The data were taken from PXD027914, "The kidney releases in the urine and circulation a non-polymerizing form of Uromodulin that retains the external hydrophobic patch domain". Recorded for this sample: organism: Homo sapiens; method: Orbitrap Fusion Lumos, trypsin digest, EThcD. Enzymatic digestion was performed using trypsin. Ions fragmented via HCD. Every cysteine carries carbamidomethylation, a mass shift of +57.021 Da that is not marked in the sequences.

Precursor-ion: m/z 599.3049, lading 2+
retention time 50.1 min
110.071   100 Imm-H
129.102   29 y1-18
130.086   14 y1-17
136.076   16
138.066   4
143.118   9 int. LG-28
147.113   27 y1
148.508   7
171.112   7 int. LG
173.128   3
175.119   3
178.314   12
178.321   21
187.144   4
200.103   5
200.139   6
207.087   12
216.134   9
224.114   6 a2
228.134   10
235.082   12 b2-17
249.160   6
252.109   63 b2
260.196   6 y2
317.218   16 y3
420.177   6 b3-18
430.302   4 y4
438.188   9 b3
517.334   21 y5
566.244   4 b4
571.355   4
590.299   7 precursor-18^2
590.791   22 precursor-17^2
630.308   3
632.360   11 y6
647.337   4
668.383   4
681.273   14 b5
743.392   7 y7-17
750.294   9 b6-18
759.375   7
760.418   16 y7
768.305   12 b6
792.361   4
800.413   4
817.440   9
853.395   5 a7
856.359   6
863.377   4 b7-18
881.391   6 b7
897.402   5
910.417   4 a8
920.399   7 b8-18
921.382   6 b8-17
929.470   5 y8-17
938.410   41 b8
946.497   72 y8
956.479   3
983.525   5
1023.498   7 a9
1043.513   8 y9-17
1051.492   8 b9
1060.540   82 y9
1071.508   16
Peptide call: HNWQDSLGIK
Match confidence: secure
PTMs: none; Formula: C53H80N16O16; Calculated mass: 1196.5938 Da; Error: +1.2 ppm; Precursor neutral mass: 1196.595 Da; Order not fixed by the main ion series: none